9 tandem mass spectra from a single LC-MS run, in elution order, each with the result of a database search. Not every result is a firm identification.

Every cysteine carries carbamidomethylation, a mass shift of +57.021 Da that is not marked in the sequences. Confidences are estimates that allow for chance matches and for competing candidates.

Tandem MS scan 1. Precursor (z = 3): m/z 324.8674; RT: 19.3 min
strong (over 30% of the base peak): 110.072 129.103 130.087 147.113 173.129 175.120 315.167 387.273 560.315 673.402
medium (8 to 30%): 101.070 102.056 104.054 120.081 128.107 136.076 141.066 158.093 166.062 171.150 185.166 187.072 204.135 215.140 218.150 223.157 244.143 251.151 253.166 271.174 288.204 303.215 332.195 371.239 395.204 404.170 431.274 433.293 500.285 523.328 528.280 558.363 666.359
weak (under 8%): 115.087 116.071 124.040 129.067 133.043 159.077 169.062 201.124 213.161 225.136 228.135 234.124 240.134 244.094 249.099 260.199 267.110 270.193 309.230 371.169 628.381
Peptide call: TVVLEQKR - very strong
Ions assigned: 102.056: E immonium, 158.093: y1-17, 173.129: a2, 175.120: y1, 201.124: b2, 303.215: y2, 431.274: y3, 560.315: y4, 673.402: y5

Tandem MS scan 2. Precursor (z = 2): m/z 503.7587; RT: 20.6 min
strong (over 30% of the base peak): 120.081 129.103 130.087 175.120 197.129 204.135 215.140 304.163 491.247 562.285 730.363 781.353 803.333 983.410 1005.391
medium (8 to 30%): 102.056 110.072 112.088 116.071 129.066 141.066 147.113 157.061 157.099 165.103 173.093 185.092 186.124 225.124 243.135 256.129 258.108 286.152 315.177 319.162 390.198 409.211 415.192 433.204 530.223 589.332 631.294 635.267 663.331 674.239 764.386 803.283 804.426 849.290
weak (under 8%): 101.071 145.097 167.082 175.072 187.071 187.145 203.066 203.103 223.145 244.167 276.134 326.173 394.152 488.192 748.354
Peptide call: ELTTATADGK - very strong
Ions assigned: 102.056: a1, 129.103: y1-18, 130.087: y1-17, 147.113: y1, 186.124: y2-18, 204.135: y2, 215.140: a2, 225.124: b2-18, 243.135: b2, 319.162: y3, 326.173: b3-18, 390.198: y4, 491.247: y5, 562.285: y6, 663.331: y7, 764.386: y8

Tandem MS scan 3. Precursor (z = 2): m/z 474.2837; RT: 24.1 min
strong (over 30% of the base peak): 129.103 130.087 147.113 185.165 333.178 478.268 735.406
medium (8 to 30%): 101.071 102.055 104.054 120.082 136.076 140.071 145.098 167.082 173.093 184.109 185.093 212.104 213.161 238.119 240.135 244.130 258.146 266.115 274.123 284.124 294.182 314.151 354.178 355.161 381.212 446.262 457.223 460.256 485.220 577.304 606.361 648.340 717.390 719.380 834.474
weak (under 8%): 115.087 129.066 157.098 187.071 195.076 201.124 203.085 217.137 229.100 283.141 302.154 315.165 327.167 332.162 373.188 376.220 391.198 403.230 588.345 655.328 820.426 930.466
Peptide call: IVEKPSFK - very strong
Ions assigned: 102.055: E immonium, 120.082: F immonium, 129.103: y1-18, 130.087: y1-17, 147.113: y1, 185.165: a2, 213.161: b2, 294.182: y2, 314.151: internal PSF-18, 332.162: internal PSF, 381.212: y3, 460.256: y4-18, 478.268: y4, 606.361: y5, 717.390: y6-18, 735.406: y6, 834.474: y7

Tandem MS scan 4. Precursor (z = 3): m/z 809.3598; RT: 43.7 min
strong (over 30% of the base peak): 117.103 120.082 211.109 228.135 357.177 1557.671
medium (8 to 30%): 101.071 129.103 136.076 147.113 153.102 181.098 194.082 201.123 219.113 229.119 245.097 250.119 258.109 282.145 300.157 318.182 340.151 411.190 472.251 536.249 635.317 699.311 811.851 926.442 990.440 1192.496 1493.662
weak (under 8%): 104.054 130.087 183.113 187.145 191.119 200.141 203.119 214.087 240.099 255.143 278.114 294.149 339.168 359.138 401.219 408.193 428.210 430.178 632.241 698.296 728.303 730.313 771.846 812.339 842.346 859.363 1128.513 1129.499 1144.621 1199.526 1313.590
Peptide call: VQEVAFMPM(+15.99)NASDGPHYGANM(+15.99)K - weak; VQEVAFM(+15.99)PMNASDGPHYGANM(+15.99)K - weak
The site of the modification is ambiguous.
Ions assigned (first sequence): 101.071: Q immonium, 104.054: M immonium, 120.082: F immonium, 129.103: y1-18, 130.087: y1-17, 136.076: Y immonium, 147.113: y1, 191.119: internal AF-28, 200.141: a2, 201.123: internal EV-28, 211.109: b2-17, 219.113: internal AF, 228.135: b2, 229.119: internal EV, 240.099: internal QE-18, 245.097: internal PM(+15.99), 258.109: internal QE, 282.145: internal EVA-18, 294.149: y2, 300.157: internal EVA, 318.182: internal VAF, 339.168: b3-18, 340.151: b3-17, 357.177: b3, 359.138: internal PM(+15.99)N, 408.193: y3, 430.178: internal PM(+15.99)NA, 472.251: y5-64, 536.249: y5, 635.317: y6-64, 699.311: y6, 990.440: y9, 1128.513: y11-64, 1192.496: y11, 1313.590: y13-64, 1493.662: b14, 1557.671: y15-64

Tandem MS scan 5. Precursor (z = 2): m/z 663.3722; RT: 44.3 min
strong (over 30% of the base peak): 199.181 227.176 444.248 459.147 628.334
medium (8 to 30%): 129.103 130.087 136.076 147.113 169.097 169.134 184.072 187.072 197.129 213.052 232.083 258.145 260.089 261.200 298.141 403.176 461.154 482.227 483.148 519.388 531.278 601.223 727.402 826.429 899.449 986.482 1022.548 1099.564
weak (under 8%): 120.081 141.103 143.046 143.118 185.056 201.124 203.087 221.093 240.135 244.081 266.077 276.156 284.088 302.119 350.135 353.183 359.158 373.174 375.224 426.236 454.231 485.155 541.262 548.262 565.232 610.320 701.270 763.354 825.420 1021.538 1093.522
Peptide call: IILSGDVPSPAEK - very strong
Ions assigned: 129.103: y1-18, 130.087: y1-17, 141.103: internal PA-28, 147.113: y1, 169.097: internal PA, 169.134: internal VP-28, 197.129: internal VP, 199.181: a2, 201.124: internal LS, 227.176: b2, 258.145: y2-18, 260.089: internal SGD, 276.156: y2, 298.141: internal PAE, 353.183: internal PSPA, 359.158: internal SGDV, 373.174: internal LSGD, 426.236: y4-18, 444.248: y4, 482.227: internal PSPAE, 531.278: y5, 610.320: y6-18, 628.334: y6, 727.402: y7, 899.449: y9, 986.482: y10, 1099.564: y11

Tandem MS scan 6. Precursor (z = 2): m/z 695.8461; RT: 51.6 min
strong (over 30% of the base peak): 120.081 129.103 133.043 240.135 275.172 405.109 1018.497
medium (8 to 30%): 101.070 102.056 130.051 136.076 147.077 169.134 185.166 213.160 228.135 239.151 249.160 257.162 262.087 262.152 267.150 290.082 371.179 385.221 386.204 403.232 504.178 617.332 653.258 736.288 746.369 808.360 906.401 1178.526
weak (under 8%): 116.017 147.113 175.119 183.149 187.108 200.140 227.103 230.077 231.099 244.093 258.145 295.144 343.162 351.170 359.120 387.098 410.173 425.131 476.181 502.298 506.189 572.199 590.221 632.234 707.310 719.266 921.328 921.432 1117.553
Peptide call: IVCPLTSGWDSR - very strong
Ions assigned: 133.043: C(cam) immonium, 175.119: y1, 185.166: a2, 213.160: b2, 262.152: y2, 707.310: y6, 808.360: y7, 1018.497: y9, 1178.526: y10
Likely co-fragmented peptide: FFDNETEANICEDVQKQ (3+), giving 147.077: y1, 275.172: y2, 295.144: b2, 403.232: y3, 410.173: b3, 502.298: y4, 653.258: b5, 746.369: y6, 906.401: y7

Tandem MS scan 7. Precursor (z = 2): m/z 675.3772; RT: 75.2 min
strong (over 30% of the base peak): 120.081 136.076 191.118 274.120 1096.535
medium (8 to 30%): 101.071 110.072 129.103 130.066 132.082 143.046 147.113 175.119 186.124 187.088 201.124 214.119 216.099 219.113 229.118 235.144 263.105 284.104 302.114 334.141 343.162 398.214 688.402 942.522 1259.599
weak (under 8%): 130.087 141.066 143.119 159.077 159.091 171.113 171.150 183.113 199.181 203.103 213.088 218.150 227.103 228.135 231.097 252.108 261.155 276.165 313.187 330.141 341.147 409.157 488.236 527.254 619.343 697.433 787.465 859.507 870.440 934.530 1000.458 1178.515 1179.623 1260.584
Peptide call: VASGTFVAELSLR - strong
Ions assigned: 120.081: F immonium, 143.119: a2, 171.113: b2, 175.119: y1, 688.402: y6, 787.465: y7, 934.530: y8, 1179.623: y11

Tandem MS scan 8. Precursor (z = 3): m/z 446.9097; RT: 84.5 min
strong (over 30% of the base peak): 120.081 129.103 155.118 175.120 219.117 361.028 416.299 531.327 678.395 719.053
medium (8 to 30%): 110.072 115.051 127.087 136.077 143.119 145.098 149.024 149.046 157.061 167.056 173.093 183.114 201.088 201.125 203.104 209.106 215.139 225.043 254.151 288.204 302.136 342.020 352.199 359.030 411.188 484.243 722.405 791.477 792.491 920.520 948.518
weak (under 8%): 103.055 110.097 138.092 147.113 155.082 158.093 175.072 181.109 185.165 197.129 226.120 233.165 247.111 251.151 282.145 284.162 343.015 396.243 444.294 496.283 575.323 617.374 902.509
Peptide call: M(+15.99)VTAEIFDKLR - very strong
Ions assigned: 120.081: F immonium, 158.093: y1-17, 175.120: y1, 183.114: b2-64, 219.117: a2, 247.111: b2, 284.162: b3-64, 288.204: y2, 302.136: internal TAE, 396.243: y6^2+, 416.299: y3, 484.243: b5-64, 496.283: y8^2+, 531.327: y4, 678.395: y5, 791.477: y6, 902.509: y7-18, 920.520: y7

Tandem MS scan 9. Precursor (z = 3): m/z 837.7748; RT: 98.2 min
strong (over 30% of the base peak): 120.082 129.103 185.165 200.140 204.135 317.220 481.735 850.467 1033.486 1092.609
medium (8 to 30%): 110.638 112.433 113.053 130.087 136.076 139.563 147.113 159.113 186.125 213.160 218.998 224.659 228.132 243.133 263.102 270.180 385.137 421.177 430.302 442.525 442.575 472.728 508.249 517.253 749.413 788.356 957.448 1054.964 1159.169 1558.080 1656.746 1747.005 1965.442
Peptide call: NLKNEFDTALSSVLETGDFILGK - strong
Ions assigned: 120.082: F immonium, 129.103: y1-18, 130.087: y1-17, 147.113: y1, 159.113: y3^2+, 185.165: internal VL-28, 186.125: y2-18, 200.140: a2, 204.135: y2, 213.160: internal VL, 228.132: b2, 243.133: internal LE, 263.102: internal FD, 317.220: y3, 430.302: y4, 472.728: b8-18^2+, 481.735: b8^2+, 508.249: b9-18^2+, 517.253: b9^2+, 749.413: y7, 850.467: y8, 1033.486: b9, 1092.609: y10

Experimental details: Sample conditions: organism: Treponema sp. T19; material: cell pellet. The digesting enzyme was trypsin. The instrument was Q Exactive.